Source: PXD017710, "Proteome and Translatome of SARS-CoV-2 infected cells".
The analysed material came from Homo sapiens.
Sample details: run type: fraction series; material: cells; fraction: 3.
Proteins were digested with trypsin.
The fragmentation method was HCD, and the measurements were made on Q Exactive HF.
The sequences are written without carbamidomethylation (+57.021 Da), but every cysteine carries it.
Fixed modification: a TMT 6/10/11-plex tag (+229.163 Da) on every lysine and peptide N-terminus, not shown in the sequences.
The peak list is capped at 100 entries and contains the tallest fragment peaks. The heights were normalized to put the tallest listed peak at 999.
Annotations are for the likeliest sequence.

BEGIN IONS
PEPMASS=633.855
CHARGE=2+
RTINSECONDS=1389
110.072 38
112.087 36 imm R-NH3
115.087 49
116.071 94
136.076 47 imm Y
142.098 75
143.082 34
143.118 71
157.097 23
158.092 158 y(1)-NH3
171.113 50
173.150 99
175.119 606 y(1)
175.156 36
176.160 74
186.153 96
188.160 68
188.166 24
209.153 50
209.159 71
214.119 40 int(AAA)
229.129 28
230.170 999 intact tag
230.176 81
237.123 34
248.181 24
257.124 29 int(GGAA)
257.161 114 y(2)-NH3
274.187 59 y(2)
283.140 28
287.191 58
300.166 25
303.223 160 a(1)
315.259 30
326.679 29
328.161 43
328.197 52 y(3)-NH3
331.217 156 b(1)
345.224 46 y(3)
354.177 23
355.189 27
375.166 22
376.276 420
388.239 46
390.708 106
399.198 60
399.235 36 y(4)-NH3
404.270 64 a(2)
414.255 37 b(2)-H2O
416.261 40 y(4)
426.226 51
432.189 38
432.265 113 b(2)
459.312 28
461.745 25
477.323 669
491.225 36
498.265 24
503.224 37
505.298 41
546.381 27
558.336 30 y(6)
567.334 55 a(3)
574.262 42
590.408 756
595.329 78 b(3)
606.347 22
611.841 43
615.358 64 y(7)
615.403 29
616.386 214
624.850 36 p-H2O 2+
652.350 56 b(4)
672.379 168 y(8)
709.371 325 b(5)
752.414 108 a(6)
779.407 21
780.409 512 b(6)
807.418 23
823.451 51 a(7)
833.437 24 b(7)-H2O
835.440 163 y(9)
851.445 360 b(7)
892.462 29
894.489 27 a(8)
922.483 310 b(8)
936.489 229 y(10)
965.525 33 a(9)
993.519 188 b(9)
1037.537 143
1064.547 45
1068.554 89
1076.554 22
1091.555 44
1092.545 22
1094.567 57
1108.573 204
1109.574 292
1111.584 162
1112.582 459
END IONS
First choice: TTYGGAAAAVR [very high]
Modified residues: only the fixed ones
Molecular formula: C52[13C]4H92N15[15N]O17
Monoisotopic mass: 1265.6931 Da
Intensity explained: 49%
Cleavages seen: 10 of 10
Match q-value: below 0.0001
Protein's organism: Homo sapiens